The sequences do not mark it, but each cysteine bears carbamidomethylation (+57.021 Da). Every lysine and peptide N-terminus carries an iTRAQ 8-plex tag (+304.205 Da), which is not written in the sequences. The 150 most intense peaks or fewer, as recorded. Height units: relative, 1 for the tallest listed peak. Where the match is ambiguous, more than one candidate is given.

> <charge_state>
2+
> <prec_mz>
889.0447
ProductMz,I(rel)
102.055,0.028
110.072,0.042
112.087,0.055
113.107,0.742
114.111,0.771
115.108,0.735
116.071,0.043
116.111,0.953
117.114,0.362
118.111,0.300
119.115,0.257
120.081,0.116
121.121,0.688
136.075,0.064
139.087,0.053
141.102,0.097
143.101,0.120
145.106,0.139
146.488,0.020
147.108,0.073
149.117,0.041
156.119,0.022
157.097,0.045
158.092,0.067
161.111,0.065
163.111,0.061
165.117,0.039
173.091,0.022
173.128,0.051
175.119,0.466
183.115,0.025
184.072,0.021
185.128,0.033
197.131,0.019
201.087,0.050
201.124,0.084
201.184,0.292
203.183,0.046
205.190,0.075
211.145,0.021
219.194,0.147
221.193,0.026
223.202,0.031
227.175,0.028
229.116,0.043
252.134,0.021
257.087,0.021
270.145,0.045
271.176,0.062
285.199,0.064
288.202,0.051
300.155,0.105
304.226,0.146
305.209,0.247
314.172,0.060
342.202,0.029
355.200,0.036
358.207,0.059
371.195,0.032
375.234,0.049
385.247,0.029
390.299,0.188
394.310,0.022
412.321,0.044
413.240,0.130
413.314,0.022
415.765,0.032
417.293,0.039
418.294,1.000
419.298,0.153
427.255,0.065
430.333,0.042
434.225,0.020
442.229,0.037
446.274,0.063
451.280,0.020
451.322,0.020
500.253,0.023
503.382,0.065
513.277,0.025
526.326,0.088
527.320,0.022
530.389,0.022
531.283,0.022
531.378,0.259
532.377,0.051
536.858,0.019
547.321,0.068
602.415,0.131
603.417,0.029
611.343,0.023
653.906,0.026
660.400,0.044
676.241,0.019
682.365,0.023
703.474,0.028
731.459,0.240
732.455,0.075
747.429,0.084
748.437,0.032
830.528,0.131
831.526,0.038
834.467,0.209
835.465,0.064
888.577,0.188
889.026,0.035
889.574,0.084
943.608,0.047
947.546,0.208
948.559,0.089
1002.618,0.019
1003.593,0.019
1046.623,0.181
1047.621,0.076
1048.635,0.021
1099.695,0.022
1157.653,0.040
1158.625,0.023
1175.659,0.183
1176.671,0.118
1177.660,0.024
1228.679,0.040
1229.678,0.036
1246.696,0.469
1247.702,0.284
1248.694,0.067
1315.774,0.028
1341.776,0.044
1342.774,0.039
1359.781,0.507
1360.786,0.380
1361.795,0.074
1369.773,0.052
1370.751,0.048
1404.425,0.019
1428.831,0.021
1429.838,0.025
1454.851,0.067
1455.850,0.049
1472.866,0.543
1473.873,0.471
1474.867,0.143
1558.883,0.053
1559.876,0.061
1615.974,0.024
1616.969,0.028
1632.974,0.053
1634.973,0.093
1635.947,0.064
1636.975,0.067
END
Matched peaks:
- 175.119: y1 +R
- 288.202: y2 +L
- 375.234: y3 +S
- 446.274: y4 +A
- 547.321: y5 +T
- 660.400: y6 +L
- 747.429: y7 +S
- 834.467: y8 +S
- 947.546: y9 +I
- 1046.623: y10 +V
- 1175.659: y11 +Q(+0.98)
- 1246.696: y12 +A
- 1359.781: y13 +I
- 418.294: b1 +L
- 531.378: b2 +I
- 602.415: b3 +A
- 731.459: b4 +Q(+0.98)
- 830.528: b5 +V
- 943.608: b6 +I
- 158.092: y1-NH3
- 271.176: y2-NH3
- 358.207: y3-NH3
- 1157.653: y11-H2O
- 1158.625: y11-NH3
- 1228.679: y12-H2O
- 1341.776: y13-H2O
- 1472.866: b12-NH3
- 390.299: a1
- 503.382: a2
- 173.091: int TA
- 173.128: int IS-CO
- 185.128: int IA
- 201.087: int AQ(+0.98)
- 201.124: int IS
- 229.116: int Q(+0.98)V
- 300.155: int AQ(+0.98)V
- 314.172: int IAQ(+0.98)
- 342.202: int Q(+0.98)VI
- 413.240: int IAQ(+0.98)V
- 112.087: Imm-R-NH3
- 305.209: whole tag
- 113.107: reporter ion
- 114.111: reporter ion
- 115.108: reporter ion
- 116.111: reporter ion
- 117.114: reporter ion
- 118.111: reporter ion
- 119.115: reporter ion
- 121.121: reporter ion
- 419.298: b1 isotope
- 532.377: b2 isotope
- 603.417: b3 isotope
- 748.437: y7 isotope
- 831.526: b5 isotope
- 835.465: y8 isotope
- 1047.621: y10 isotope
- 1176.671: y11 isotope
- 1229.678: y12-H2O isotope
- 1247.702: y12 isotope
- 1342.774: y13-H2O isotope
- 1360.786: y13 isotope
- 1361.795: y13 2nd isotope
- 1473.873: b12-NH3 isotope
- 1474.867: b12-NH3 2nd isotope
Likeliest peptide: LIAQ(+0.98)VISSLTASLR
ID confidence: 99%
PTMs: deamidation on Q4 | Formula: C72[13C]7H141N20[15N]O24 | Mass error: +4.8 ppm | Cleavages seen: 13 of 13 | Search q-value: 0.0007 | Protein match: Tubulin alpha chain (Q5G916) | Location: 230-243 | Protein's organism: Phaeodactylum tricornutum | Order taken from the database: none

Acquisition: The sample derives from Phaeodactylum tricornutum. Experimental condition: material: cells. The proteins were cleaved with trypsin. Instrument of acquisition: LTQ Orbitrap Velos.